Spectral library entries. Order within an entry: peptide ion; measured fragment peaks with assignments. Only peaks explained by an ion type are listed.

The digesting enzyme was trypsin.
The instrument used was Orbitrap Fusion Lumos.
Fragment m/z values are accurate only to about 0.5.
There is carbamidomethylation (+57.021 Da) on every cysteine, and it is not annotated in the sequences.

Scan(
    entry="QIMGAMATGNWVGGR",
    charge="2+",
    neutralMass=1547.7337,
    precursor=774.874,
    m_z=np.array([214.15, 224.15, 242.15, 289.20, 356.20, 388.30, 413.19, 483.26, 484.30, 501.20, 574.29, 615.24, 671.42, 685.28, 688.48, 745.43, 765.88, 846.47, 900.52, 917.51, 958.49, 1031.59, 1048.56, 1119.63, 1176.61, 1242.66, 1307.66, 1420.84]),
    rel=np.array([16, 5, 6, 7, 6, 7, 17, 5, 17, 4, 7, 5, 5, 4, 7, 22, 38, 37, 5, 53, 3, 3, 49, 18, 60, 3, 100, 4]),
    label=["y2-H2O or a2", "b2-H2O", "b2", "y3", "b3-NH3", "y4", "b4-NH3", "b5-H2O", "b5-NH3", "b5", "y5", "b6-NH3", "y6-NH3", "b7-H2O", "y6", "y7", "p-H2O²⁺", "y8", "y9-NH3", "y9", "b10-NH3", "y10-NH3", "y10", "y11", "y12", "b12-H2O", "y13", "y14"]
)
Assignment confidence: 0.99

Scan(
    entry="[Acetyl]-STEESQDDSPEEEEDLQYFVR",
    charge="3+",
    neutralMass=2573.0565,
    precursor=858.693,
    m_z=np.array([342.19, 360.18, 421.24, 489.31, 584.34, 695.41, 712.44, 777.61, 820.85, 825.56, 940.54, 1069.68, 1198.67, 1327.77, 1438.77, 1456.87, 1535.79, 1553.85, 1640.83]),
    rel=np.array([31, 44, 40, 23, 74, 27, 99, 50, 30, 65, 93, 90, 81, 60, 19, 25, 21, 100, 23]),
    label=["b3-H2O", "b3", "y3", "b4", "y4", "y5-NH3", "y5", "y12²⁺", "y13²⁺", "y6", "y7", "y8", "y9", "y10", "y11-H2O", "y11", "y12-H2O", "y12", "y13"]
)
Assignment confidence: 0.99

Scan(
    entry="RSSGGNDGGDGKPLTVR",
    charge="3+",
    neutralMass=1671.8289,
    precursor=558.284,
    m_z=np.array([452.17, 535.92, 549.04, 552.48, 585.38, 674.38, 713.49, 731.28, 903.39, 960.37, 1088.60]),
    rel=np.array([7, 11, 100, 20, 48, 9, 5, 6, 17, 17, 6]),
    label=["b10²⁺", "b12-H2O²⁺", "y11-H2O²⁺", "p-H2O³⁺", "y5", "b7", "y6", "b8", "b10", "b11", "b12"]
)
Assignment confidence: 0.99

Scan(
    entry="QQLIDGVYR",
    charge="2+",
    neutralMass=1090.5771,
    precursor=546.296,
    m_z=np.array([175.07, 239.11, 240.10, 257.18, 321.20, 338.22, 352.35, 353.21, 370.35, 437.33, 466.35, 494.32, 537.48, 580.32, 591.40, 609.31, 722.40, 736.52, 835.52, 963.66]),
    rel=np.array([3, 5, 11, 3, 2, 3, 4, 20, 3, 3, 3, 31, 100, 5, 2, 56, 41, 3, 44, 3]),
    label=["y1", "b2-H2O", "b2-NH3", "b2", "y2-NH3", "y2", "b3-H2O", "b3-NH3", "b3", "y3", "b4-NH3", "y4", "p-H2O²⁺", "b5-H2O", "y5-H2O", "y5", "y6", "b7-H2O", "y7", "y8"]
)
Assignment confidence: 0.99